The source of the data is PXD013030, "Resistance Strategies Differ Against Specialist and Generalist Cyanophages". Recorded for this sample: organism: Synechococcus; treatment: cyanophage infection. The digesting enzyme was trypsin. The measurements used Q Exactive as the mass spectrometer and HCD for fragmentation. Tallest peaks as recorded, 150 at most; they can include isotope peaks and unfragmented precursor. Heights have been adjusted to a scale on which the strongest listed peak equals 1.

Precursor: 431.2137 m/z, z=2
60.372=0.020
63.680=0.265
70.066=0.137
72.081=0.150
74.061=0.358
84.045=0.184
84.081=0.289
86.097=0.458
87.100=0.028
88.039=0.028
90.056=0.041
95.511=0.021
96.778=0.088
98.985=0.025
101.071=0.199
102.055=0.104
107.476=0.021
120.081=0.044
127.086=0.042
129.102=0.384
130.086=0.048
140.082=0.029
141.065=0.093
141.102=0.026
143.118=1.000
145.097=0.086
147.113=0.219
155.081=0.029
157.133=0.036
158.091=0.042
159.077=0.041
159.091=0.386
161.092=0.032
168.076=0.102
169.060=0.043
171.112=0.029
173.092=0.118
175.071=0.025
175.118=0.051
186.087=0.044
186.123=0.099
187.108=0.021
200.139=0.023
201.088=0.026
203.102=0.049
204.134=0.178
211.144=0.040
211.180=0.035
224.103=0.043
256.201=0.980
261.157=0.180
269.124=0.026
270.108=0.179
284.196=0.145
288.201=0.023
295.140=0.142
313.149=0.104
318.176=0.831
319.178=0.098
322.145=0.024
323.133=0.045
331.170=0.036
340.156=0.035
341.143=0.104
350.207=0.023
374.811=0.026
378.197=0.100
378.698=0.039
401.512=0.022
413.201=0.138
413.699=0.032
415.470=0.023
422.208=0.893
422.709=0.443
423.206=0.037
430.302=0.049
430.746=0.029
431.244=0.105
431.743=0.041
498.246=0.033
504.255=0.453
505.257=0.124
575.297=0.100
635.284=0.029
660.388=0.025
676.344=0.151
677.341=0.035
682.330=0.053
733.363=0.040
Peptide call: QGTAWGGGK
Certainty: firm, 99%
Lower-ranked matches: nothing close
Mods: none; Molecular formula: C37H56N12O12; Precursor error: -1.4 ppm; Cleavages seen: 8 of 8; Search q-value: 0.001; Specificity: one end was not made by the enzyme; Residues whose order the peaks leave open: none
Interpreted peaks:
74.061: imm(T)
84.045: imm(Q-NH3)
84.081: imm(K-NH3)
101.071: a1
129.102: y1-H2O
130.086: y1-NH3
147.113: y1
158.091: a2
159.091: imm(W)
168.076: b2-H2O
169.060: b2-NH3
186.087: b2
186.123: y2-H2O
187.108: y2-NH3
204.134: y2
261.157: y3
269.124: b3-H2O
270.108: b3-NH3
318.176: y4
319.178: y4 M+1
340.156: b4-H2O
341.143: b4-NH3
422.208: precursor-H2O++
422.709: precursor-H2O++ M+1
423.206: precursor-H2O++ M+2
504.255: y5
505.257: y5 M+1
575.297: y6
676.344: y7
677.341: y7 M+1
733.363: y8